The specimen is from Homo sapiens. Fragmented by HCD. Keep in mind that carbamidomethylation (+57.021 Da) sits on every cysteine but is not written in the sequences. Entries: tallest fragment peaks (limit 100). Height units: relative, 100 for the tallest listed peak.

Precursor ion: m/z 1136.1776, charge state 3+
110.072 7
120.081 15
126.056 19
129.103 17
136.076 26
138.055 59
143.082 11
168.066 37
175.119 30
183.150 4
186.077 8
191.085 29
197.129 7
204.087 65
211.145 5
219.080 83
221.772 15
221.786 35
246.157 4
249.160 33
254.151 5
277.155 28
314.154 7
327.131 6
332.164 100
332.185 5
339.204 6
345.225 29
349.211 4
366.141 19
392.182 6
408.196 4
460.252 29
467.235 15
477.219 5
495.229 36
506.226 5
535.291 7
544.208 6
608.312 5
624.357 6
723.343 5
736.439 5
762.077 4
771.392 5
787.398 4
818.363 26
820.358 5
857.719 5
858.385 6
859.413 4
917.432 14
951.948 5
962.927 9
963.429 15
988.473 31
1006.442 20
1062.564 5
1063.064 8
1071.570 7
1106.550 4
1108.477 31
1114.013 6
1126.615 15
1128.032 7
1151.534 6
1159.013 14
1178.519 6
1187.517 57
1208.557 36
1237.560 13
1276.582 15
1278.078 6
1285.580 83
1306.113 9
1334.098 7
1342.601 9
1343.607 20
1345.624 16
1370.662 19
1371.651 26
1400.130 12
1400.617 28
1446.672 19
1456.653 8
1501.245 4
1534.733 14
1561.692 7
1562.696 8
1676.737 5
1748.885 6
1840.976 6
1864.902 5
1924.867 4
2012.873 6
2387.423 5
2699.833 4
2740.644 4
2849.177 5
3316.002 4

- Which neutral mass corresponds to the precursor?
  By the relation M = (m/z − 1.00728) × 3, M is 3405.511 Da.

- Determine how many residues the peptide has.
  It has 31 residues.

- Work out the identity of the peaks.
  y1 +R = 175.119 | y2 +A = 246.157 | y3 +V = 345.225 | y4 +D = 460.252 | y7 +NED = 818.363 | y8 +V = 917.432 | y9 +A = 988.473 | y10 +Y = 1151.534 | y11 +G = 1208.557 | y12 +H = 1345.624 | y13 +T = 1446.672 | y14 +D = 1561.692 | y15 +D = 1676.737 | y17 +FT = 1924.867 | y17++ = 962.927 | y18++ +S = 1006.442 | y20++ +GF = 1108.477 | y21++ +T = 1159.013 | y22++ +G = 1187.517 | y24++ +PV = 1285.580 | y25++ +N = 1342.601 | y26++ +D = 1400.130 | y27++ +I = 1456.653 | b2 +SM = 219.080 | b3 +L = 332.164 | b4 +Y = 495.229 | b5 +I = 608.312 | b6 +D = 723.343 | y22-H2O++ = 1178.519 | y24-H2O++ = 1276.582 | y25-NH3++ = 1334.098 | b3-H2O = 314.154 | b4-H2O = 477.219 | b7-NH3 = 820.358 | b25-NH3++ = 1343.607 | a2 = 191.085 | a4 = 467.235 | internal PV = 197.129 | internal LY-CO = 249.160 | internal PVG = 254.151 | internal LY = 277.155 | internal DNP = 327.131 | internal YID = 392.182 | internal MLY = 408.196 | internal YIDN = 506.226 | immonium H = 110.072 | immonium F = 120.081 | immonium Y = 136.076 | y17++ M+1 = 963.429 | y14 M+1 = 1562.696

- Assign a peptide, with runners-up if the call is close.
  SMLYIDNPVGTGFSFTDDTHGYAVNEDDVAR
Reliability: 99%
Runners-up: nothing close

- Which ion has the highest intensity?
  m/z 332.164, ion b3, the first 3 residues (SML), charge 1+.

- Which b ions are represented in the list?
  b2, b3, b4, b5 and b6.

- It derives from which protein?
  Probable serine carboxypeptidase CPVL (CPVL, Q9H3G5), residues 147 to 177.

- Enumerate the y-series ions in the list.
  y1, y2, y3, y4, y7, y8, y9, y10, y11, y12, y13, y14, y15, y17, y18, y20, y21, y22, y24, y25, y26 and y27.